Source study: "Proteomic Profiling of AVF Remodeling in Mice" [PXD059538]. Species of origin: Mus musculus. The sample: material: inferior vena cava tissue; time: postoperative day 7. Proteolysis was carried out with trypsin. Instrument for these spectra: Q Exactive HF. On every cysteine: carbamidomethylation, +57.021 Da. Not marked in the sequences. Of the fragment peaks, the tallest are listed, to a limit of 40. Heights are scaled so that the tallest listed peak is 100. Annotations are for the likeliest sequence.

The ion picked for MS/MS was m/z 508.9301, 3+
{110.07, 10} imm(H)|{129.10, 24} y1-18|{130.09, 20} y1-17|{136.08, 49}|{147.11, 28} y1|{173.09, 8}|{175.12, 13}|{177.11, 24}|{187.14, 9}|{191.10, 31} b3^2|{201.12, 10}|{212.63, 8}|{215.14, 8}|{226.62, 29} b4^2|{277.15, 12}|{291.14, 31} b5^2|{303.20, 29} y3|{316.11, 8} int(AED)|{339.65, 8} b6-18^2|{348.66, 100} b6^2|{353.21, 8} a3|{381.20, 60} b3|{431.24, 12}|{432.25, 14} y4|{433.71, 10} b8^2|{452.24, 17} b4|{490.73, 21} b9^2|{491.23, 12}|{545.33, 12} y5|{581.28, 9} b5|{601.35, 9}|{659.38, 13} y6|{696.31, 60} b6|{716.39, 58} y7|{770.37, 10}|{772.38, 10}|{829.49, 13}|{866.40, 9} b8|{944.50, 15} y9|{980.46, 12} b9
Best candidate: RSHAEDLGNLEGVK
Confidence: 0.99
Precursor error: -0.5 ppm
Bonds covered: 10 of 13
From protein: Band 3 anion transport protein (Slc4a1, P04919)
Position in protein: 175-188
Organism: Mus musculus
Measured neutral mass: 1523.768 Da